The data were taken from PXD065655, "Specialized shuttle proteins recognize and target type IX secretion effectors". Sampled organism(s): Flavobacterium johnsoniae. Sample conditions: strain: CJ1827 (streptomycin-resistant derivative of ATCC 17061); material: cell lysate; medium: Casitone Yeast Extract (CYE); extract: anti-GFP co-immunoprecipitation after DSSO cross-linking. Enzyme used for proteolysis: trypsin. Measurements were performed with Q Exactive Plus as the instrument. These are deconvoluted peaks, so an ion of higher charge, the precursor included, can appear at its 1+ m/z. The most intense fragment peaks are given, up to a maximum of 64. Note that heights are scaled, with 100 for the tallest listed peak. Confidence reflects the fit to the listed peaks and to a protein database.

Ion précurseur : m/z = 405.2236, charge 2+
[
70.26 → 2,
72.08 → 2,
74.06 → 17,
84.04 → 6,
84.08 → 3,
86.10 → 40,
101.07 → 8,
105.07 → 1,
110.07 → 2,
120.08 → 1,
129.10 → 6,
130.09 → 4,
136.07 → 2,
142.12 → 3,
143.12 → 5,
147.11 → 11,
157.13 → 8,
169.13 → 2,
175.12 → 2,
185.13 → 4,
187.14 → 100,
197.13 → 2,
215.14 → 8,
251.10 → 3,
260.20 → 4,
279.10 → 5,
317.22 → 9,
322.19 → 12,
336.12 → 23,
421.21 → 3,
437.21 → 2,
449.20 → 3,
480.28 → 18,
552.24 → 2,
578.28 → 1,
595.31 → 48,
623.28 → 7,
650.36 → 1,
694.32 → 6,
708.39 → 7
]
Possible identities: {"TIDYGIK": "almost certain, 99%"}
PTMs: none | Chemical formula: C37H60N8O12 | Intensity explained: 80% | Neutral mass: 808.433 Da | Peptide ends: one end was not made by the enzyme
Fragment assignments: 147.11 (y(1)+); 260.20 (y(2)+); 317.22 (y(3)+); 480.28 (y(4)+); 595.31 (y(5)+); 708.39 (y(6)+); 215.14 (b(2)+); 129.10 (y(1)-H2O+); 130.09 (y(1)-NH3+); 578.28 (y(5)-NH3+); 197.13 (b(2)-H2O+); 74.06 (a(1)+); 187.14 (a(2)+); 251.10 (internal DY-CO); 279.10 (internal DY); 336.12 (internal DYG); 449.20 (internal IDYG); 84.08 (immonium K-NH3); 86.10 (immonium L/I); 136.07 (immonium Y)